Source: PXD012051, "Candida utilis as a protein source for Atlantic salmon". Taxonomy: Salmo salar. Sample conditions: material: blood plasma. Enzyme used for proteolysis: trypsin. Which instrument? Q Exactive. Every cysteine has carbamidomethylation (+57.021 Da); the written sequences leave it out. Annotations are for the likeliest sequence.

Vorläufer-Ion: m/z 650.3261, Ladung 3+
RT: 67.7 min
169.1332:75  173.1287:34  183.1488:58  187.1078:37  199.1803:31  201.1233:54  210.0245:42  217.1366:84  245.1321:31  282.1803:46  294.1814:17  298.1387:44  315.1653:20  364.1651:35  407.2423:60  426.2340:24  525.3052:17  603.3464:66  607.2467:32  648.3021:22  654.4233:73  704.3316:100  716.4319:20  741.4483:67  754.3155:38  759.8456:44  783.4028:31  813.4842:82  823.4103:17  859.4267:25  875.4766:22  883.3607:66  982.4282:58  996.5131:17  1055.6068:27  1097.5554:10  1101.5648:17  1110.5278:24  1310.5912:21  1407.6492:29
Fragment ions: 187.1078 is b2, 282.1803 is b3-H2O, 298.1387 is internal EPA, 364.1651 is y3, 426.2340 is internal PAEK, 525.3052 is b10-NH3^2+, 607.2467 is y5, 704.3316 is y12^2+, 754.3155 is y6, 759.8456 is y13-H2O^2+, 883.3607 is y7, 982.4282 is y8, 1110.5278 is y9, 1310.5912 is y11, 1407.6492 is y12
Sequences that fit:
- VSIIEPAEKVEFNECGK (0.99)
Modifications: only the fixed ones
Calculated monoisotopic mass: 1947.9612 Da
Matched intensity: 38%
From protein: Hepatocyte growth factor-like protein (LOC106582772, A0A1S3P228)
Taxon: Salmo salar
Observed mass: 1947.956 Da